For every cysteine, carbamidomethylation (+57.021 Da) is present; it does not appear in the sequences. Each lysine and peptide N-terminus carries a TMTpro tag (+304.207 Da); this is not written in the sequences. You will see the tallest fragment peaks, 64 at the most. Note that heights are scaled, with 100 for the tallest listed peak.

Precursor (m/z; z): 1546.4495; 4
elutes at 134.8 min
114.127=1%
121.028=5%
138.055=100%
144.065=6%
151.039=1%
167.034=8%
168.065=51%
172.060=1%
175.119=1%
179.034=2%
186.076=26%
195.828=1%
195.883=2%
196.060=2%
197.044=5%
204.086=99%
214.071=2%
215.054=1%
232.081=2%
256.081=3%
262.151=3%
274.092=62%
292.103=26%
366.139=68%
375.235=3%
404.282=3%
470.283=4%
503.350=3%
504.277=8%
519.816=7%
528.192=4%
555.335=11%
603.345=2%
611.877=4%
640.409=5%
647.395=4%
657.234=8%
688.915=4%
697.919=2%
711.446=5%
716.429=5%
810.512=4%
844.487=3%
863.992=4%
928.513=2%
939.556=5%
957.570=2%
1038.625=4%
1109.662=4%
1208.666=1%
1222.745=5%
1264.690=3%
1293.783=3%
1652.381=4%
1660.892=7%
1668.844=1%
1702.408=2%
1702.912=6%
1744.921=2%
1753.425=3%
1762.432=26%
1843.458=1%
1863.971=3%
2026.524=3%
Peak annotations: {"HexNAc fragment": 138.055, "HexNAc fragment": 144.065, "HexNAc-2H2O": 168.065, "y1": 175.119, "HexNAc-H2O": 186.076, "HexNAc": 204.086, "y2": 262.151, "NeuAc-H2O": 274.092, "NeuAc": 292.103, "HexHexNAc": 366.139, "y3": 375.235, "b1": 404.282, "b6++": 470.283, "b2": 503.350, "y4": 504.277, "b7++": 519.816, "Hex2HexNAc": 528.192, "b8++": 555.335, "y5": 603.345, "b9++": 611.877, "b3": 640.409, "b10++": 647.395, "HexHexNAcNeuAc": 657.234, "b11-H2O++": 688.915, "b11++": 697.919, "b4": 711.446, "y6": 716.429, "b5": 810.512, "y7": 844.487, "b14++": 863.992, "b15++": 928.513, "b6": 939.556, "y8": 957.570, "b7": 1038.625, "b8": 1109.662, "b9": 1222.745, "y11": 1264.690, "b10": 1293.783, "Y0++": 1660.892, "Y1++": 1762.432, "Y2++": 1863.971}
Proposed sequence: VVHAVEVALATFNAESN(HexNAc5Hex6NeuAc3)GSYLQLVEISR via the M+1 peak
Assignment confidence: probable
PTMs: an N-glycan of composition HexNAc5Hex6NeuAc3 on N17
Theoretical neutral mass: 6180.7738 Da
Explained intensity: 91%
Cleavages seen: 22 of 27
From protein: Alpha-2-HS-glycoprotein (AHSG, P12763)

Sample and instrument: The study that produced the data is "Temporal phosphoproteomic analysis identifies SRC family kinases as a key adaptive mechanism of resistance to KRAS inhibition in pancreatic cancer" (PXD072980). Organism(s): Homo sapiens. Tryptic peptides TMT-labelled and pooled; phosphotyrosine immunoprecipitation (4G10, PT66) then Fe-NTA cleanup; C18 capillary nanoLC, DDA on Orbitrap Exploris 480; crude total peptides run on Q Exactive Plus for channel normalisation. Recorded for this sample: strain: Panc 04.03; material: pancreatic cancer cells. The enzyme used for digestion was trypsin. The peptide ions were fragmented by HCD; the mass spectrometer was Orbitrap Exploris 480.